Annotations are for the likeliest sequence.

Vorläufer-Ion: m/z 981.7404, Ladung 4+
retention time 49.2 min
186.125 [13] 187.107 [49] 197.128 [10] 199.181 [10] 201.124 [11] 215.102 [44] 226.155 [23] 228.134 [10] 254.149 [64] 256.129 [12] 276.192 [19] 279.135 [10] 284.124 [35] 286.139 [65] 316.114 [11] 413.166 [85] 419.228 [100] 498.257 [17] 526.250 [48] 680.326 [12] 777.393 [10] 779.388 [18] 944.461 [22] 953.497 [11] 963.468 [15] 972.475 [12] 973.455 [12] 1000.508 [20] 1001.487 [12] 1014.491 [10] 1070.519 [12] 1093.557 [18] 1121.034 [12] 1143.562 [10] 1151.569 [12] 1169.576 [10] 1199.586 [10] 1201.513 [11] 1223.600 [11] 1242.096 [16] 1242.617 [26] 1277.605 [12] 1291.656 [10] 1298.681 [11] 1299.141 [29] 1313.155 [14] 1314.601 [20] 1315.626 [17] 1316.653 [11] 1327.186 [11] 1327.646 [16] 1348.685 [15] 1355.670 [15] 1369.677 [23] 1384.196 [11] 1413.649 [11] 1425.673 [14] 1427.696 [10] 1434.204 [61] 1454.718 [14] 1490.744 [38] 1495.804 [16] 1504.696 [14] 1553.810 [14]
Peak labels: {"419.228": "y4", "944.461": "y9", "1151.569": "y32^3", "215.102": "b2", "286.139": "b3", "1355.670": "b13", "1454.718": "b14", "1553.810": "b15", "777.393": "b15^2", "1277.605": "b24^2", "1313.155": "b25^2", "1369.677": "b26^2", "1434.204": "b27^2", "1490.744": "b28^2", "1121.034": "y21-17^2", "1014.491": "b20-17^2", "1425.673": "b27-17^2", "187.107": "a2", "254.149": "PGV internal", "284.124": "PGE internal", "316.114": "AED internal", "413.166": "PGEE internal", "526.250": "PGEEL internal"}
Proposed peptide: DVAVSELQAAYHAVVLSYGAEDHQALEIPGEELPGVF (0.90)
Modifications: none | Theoretical neutral mass: 3922.9265 Da | Precursor mass error: +1.5 ppm | Cleavages seen: 12 of 36 | Specificity: one end was not made by the enzyme

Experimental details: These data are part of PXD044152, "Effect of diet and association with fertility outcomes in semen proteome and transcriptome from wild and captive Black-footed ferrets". The sample under study is from Mustela nigripes. Experimental condition: material: semen (pooled by diet group); method: C18 nanoLC 60 min, Orbitrap Exploris 480, data-dependent acquisition. Protease: trypsin.